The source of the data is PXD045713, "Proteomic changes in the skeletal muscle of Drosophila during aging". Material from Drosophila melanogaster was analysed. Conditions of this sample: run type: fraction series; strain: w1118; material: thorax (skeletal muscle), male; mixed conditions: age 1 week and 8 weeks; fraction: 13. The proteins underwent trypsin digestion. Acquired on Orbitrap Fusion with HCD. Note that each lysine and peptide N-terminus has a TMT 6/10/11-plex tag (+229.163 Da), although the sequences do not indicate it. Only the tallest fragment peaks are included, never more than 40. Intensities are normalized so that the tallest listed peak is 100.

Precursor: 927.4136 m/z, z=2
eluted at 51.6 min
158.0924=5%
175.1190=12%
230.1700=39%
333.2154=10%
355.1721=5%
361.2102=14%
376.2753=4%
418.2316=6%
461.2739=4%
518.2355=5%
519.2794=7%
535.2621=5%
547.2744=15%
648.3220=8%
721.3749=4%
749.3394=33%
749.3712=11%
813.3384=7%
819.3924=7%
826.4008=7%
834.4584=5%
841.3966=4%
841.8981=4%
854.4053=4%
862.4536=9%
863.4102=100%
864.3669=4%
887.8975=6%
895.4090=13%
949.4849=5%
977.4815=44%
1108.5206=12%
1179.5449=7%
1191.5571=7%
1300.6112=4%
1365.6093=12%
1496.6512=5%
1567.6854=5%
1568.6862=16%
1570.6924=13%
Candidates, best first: {"MGETTIDMM[+15.9949]YGGM[+15.9949]R": "85%", "MGETTIDM[+15.9949]M[+15.9949]YGGMR": "10%", "MGETTIDM[+15.9949]MYGGM[+15.9949]R": "5%"}
The fragments leave the site open.
Modifications: oxidation on M9 and oxidation on M13 | Formula: C72[13C]4H125N18[15N]O26S4 | Theoretical neutral mass: 1852.8031 Da | Mass error: +5.2 ppm | Explained intensity: 49% | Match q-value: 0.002 | Order not shown by the fragments: M9-M13
Fragment matches under the best match:
y1 +R: 175.12
b1 +M: 361.21
b2 +G: 418.23
b3 +E: 547.27
b4 +T: 648.32
b5 +T: 749.37
b6 +I: 862.45
b7 +D: 977.48
b8 +M: 1108.52
y1-NH3: 158.09
y5-CH4SO: 535.26
y7-CH4SO: 813.34
b9-CH4SO: 1191.56
a1: 333.22
a3: 519.28
a5: 721.37
a6: 834.46
a7: 949.48
precursor-CH4SO++: 895.41
whole tag: 230.17